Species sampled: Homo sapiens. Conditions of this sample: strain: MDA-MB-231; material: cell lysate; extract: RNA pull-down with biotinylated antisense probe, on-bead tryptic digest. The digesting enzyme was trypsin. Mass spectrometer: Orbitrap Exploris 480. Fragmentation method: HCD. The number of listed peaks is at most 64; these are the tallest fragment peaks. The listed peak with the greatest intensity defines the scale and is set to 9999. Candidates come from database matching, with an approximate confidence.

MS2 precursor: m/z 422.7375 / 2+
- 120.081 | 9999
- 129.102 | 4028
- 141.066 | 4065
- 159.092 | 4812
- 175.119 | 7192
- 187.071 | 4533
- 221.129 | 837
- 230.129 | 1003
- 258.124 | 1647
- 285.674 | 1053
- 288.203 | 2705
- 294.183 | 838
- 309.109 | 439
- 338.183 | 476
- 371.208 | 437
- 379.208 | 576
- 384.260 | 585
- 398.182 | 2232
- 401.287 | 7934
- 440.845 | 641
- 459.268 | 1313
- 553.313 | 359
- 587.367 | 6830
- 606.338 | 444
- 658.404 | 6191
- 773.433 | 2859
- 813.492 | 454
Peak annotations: y1 +R at 175.12 | y2 +L at 288.20 | y3 +L at 401.29 | y4 +W at 587.37 | y4++ at 294.18 | y5 +A at 658.40 | y6 +D at 773.43 | b2 +AD at 187.07 | y3-NH3 at 384.26 | y4-NH3++ at 285.67 | internal-AW-CO at 230.13 | internal-AW at 258.12 | internal-AWL at 371.21 | Imm-W at 159.09
Call: ADAWLLR
Assignment confidence: secure, 99%
PTMs: none
Theoretical neutral mass: 843.4603 Da
Explained intensity: 65%
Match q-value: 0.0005
From protein: Transmembrane protein 160 (TMEM160, Q9NX00)
Organism: Homo sapiens
Order not fixed by the main ion series: none